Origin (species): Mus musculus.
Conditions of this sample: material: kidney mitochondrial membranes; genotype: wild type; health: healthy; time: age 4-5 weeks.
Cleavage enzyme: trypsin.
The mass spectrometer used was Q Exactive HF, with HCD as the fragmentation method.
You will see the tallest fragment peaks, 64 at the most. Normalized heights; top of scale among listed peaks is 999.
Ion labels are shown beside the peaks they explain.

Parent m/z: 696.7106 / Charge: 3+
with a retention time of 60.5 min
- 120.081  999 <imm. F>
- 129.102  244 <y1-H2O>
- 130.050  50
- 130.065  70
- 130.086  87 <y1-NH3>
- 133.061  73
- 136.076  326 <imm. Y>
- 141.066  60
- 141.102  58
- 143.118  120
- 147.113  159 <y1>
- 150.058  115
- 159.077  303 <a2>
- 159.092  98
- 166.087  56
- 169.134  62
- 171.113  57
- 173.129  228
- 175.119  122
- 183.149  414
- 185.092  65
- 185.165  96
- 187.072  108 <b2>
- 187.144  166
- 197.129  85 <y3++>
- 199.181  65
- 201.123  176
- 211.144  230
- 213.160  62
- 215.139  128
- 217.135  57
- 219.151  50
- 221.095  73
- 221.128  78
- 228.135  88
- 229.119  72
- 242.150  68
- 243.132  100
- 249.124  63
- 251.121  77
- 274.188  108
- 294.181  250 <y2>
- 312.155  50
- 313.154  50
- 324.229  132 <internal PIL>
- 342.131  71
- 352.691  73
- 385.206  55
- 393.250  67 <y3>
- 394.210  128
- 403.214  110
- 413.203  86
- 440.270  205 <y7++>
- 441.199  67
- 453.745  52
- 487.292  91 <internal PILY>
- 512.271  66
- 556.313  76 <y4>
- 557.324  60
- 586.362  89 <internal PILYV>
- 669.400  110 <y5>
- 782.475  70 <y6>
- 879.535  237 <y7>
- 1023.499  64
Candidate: DAPIVHQETFAPILYVFK
Estimated confidence: 90%
PTMs: none
Theoretical neutral mass: 2087.1092 Da
Error: +0.4 ppm
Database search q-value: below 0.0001
From protein: Alpha-aminoadipic semialdehyde dehydrogenase (Aldh7a1, Q9DBF1)